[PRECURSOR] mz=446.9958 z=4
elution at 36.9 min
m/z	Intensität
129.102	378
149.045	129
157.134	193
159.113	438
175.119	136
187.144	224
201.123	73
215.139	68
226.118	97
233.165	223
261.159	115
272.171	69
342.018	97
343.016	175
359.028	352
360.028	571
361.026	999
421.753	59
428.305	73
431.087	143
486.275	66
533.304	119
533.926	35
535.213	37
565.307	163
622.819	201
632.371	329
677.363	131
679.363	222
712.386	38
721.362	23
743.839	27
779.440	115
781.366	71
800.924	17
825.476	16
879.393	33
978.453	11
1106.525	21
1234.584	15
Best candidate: ALDKLDGTEINGRNIR, 90%
Modifications: none | Precursor error: +0.0 ppm | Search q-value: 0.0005 | Organism: Mus musculus | Neutral mass: 1783.954 Da
Assignments:
mz,ion
679.363,y12++
622.819,y11++
157.134,a2
565.307,y10++
175.119,y1
486.275,y8++
421.753,y7++
712.386,y6-NH3
800.924,y14++
825.476,y7-NH3

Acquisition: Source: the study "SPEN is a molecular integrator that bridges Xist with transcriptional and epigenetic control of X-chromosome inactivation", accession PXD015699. Species: Mus musculus. Sample details: material: nuclear extract; extract: GFP-trap immunoprecipitate. Digestion: trypsin. MS2 spectra: HCD, acquired on Q Exactive HF-X.